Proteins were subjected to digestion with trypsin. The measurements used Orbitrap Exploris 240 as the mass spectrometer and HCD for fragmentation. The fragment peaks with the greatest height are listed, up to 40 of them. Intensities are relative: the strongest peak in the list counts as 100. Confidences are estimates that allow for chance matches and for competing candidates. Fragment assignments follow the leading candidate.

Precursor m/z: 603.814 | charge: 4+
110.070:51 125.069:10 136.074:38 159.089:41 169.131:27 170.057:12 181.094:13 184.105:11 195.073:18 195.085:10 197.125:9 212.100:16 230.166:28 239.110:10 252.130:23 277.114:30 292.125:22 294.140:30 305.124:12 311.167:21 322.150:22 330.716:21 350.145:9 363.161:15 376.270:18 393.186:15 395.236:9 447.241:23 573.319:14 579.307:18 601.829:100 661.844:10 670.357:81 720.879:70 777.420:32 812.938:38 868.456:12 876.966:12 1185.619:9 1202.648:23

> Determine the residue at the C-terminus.
Lysine, written K.

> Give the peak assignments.
y8++ = 601.829, y9++ = 670.357, y10++ = 720.879, imm H = 110.070, imm W = 159.089, imm Y = 136.074, y12++ = 812.938, y11++ = 777.420, b3-NH3+ = 294.140, cleaved tag = 230.166, internal-PV-CO = 169.131, y9+++ = 447.241, y8+ = 1202.648, internal-YQ = 292.125, internal-WY-CO = 322.150, b3+ = 311.167, y3++ = 330.716, b2-NH3+ = 195.073, y1+ = 376.270, b2+ = 212.100, internal-YQA = 363.161, y7++ = 573.319, y13-NH3++ = 868.456, y13++ = 876.966, a2+ = 184.105, internal-HG = 195.085, internal-TH = 239.110, y9-NH3++ = 661.844, y8-NH3+ = 1185.619, internal-WY = 350.145, y4++ = 395.236, internal-PV = 197.125

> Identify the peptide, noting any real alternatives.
{"NPVWYQALTHGLNEEQRK(tmt)": 0.99}

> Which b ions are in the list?
b2 and b3.

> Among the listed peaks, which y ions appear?
y1, y3, y4, y7, y8, y9, y10, y11, y12 and y13.